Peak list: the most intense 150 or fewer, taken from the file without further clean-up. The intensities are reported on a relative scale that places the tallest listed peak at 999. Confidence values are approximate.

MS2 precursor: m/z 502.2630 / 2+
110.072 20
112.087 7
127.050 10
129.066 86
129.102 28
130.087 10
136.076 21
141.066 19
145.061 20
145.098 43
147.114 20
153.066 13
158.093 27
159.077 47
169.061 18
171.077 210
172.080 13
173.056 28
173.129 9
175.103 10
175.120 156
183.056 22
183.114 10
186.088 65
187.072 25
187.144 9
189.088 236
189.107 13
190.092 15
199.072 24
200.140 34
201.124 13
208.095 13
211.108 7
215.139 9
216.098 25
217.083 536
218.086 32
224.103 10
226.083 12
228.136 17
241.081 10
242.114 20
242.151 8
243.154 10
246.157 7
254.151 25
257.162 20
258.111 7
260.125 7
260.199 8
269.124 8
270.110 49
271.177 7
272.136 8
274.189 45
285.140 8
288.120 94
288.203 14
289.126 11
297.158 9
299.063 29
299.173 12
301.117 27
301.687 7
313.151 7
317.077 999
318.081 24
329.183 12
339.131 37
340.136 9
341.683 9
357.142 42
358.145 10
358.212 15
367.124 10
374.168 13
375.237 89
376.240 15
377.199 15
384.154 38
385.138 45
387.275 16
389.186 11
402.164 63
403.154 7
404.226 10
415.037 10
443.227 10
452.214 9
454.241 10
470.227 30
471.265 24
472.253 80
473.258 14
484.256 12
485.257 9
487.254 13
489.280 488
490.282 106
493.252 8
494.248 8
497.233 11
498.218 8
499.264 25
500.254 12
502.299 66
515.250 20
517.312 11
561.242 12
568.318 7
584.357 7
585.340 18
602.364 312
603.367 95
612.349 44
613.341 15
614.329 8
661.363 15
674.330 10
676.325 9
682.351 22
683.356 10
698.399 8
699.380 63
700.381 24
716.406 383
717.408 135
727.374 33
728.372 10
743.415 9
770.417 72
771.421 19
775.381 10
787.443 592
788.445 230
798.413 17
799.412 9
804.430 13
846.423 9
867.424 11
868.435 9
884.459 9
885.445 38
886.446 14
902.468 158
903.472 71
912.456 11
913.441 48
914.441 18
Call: TDANINTVR (firm, 99%)
Modified residues: none
Mass error: +2.0 ppm
Bonds covered: 8 of 8
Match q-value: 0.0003
Organism: Drosophila melanogaster
Precursor neutral mass: 1002.511 Da
Residues the ladder does not order: none
Ions assigned:
immonium R-NH3 112.087
y1-NH3+ 158.093
int DA-CO 159.077
int TV-CO 173.129
y1+ 175.120
int TV-H2O 183.114
int AN 186.088
int DA 187.072
a2+ 189.088
a2+ isotope 190.092
b2-H2O+ 199.072
int NI-CO 200.140
int TV 201.124
int NT 216.098
b2+ 217.083
b2+ isotope 218.086
int NI 228.136
y2-NH3+ 257.162
a3+ 260.125
b3-H2O+ 270.110
y2+ 274.189
b3+ 288.120
b3+ isotope 289.126
int ANI 299.173
int DAN 301.117
y5++ 301.687
int INT 329.183
y3-NH3+ 358.212
a4+ 374.168
y3+ 375.237
y3+ isotope 376.240
b4-H2O+ 384.154
b4-NH3+ 385.138
b4+ 402.164
y8-NH3++ 443.227
y4-H2O+ 471.265
y4-NH3+ 472.253
y4-NH3+ isotope 473.258
a5+ 487.254
y4+ 489.280
y4+ isotope 490.282
b5-H2O+ 497.233
b5-NH3+ 498.218
b5+ 515.250
y5-H2O+ 584.357
y5-NH3+ 585.340
y5+ 602.364
y5+ isotope 603.367
y6-H2O+ 698.399
y6-NH3+ 699.380
y6-NH3+ isotope 700.381
y6+ 716.406
y6+ isotope 717.408
y7-NH3+ 770.417
y7-NH3+ isotope 771.421
y7+ 787.443
y7+ isotope 788.445
y8-H2O+ 884.459
y8-NH3+ 885.445
y8-NH3+ isotope 886.446
y8+ 902.468
y8+ isotope 903.472

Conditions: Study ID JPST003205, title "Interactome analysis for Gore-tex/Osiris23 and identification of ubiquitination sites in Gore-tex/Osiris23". The sample originates from Drosophila melanogaster. Recorded for this sample: strain: Schneider 2 (S2) cells; material: cultured cells; medium: Sf-900II serum-free medium. Proteins were proteolysed with trypsin.